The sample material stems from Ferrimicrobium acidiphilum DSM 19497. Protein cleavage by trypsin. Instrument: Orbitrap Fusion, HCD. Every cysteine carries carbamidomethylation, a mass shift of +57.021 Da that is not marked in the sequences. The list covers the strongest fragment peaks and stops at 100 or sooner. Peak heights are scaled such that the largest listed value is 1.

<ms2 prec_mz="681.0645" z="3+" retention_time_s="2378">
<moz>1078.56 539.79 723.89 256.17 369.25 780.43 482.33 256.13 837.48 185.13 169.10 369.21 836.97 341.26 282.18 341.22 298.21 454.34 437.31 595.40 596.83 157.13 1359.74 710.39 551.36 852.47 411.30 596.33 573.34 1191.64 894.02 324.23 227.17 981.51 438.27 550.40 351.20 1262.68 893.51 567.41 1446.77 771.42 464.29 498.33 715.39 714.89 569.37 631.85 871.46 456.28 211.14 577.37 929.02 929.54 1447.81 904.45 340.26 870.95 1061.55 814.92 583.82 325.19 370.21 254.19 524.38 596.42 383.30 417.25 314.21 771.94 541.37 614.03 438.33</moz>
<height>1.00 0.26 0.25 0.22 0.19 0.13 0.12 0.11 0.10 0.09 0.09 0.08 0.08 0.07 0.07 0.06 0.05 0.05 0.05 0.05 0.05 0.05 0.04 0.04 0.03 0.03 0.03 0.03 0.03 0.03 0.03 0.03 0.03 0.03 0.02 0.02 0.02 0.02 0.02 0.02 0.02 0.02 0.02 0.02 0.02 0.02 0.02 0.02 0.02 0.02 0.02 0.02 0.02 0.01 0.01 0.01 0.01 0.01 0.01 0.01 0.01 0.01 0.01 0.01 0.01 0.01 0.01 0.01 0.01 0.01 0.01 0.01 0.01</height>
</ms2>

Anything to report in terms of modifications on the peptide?
Yes. On the peptide: deamidation on Q12.

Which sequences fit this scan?
* LAALLLSPAIPQ(deam)AAHGVIER [98%]

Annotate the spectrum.
417.25 (y3), 573.34 (y5), 710.39 (y6), 852.47 (y8), 981.51 (y9), 1078.56 (y10), 539.79 (y10 2+), 1191.64 (y11), 596.33 (y11 2+), 1262.68 (y12), 631.85 (y12 2+), 1359.74 (y13), 1446.77 (y14), 723.89 (y14 2+), 780.43 (y15 2+), 836.97 (y16 2+), 893.51 (y17 2+), 929.02 (y18 2+), 185.13 (b2), 256.17 (b3), 369.25 (b4), 482.33 (b5), 1061.55 (y10-NH3), 714.89 (y14-H2O 2+), 771.42 (y15-H2O 2+), 157.13 (a2), 341.26 (a4), 454.34 (a5), 169.10 (int PA), 211.14 (int IP), 227.17 (int LL), 256.13 (int SPA), 282.18 (int PAI), 298.21 (int ALL), 340.26 (int LLL), 369.21 (int LSPA), 411.30 (int ALLL), 715.39 (y14-H2O 2+ 13C), 837.48 (y16 2+ 13C), 894.02 (y17 2+ 13C)

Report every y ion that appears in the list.
y3, y5, y6, y8, y9, y10, y11, y12, y13, y14, y15, y16, y17 and y18.

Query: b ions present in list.
b2, b3, b4 and b5.

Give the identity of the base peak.
Peak m/z 1078.56 -> y10: the last 10 residues (PQAAHGVIER), charge 1+.

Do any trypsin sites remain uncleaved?
No, none.